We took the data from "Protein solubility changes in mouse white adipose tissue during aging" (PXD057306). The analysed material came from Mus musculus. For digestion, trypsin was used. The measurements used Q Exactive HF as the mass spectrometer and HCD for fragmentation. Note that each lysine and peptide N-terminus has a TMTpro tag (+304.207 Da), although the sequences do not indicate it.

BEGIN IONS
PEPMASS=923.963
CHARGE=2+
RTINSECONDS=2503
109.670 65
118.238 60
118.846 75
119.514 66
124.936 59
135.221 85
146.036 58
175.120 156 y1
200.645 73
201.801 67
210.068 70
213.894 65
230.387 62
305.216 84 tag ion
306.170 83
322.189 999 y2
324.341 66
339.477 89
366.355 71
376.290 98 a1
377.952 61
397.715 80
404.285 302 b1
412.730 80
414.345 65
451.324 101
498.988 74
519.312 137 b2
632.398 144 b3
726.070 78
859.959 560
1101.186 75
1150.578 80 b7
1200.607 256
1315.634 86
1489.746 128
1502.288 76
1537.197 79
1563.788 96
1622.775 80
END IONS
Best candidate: VDIM(+15.99)ENQIM(+15.99)DFR, probability 99%
Chemical formula: C72[13C]7H128N18[15N]2O26S2; Share of listed intensity explained: 39%; Bond coverage: 6 of 11; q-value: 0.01; Measured neutral mass: 1845.911 Da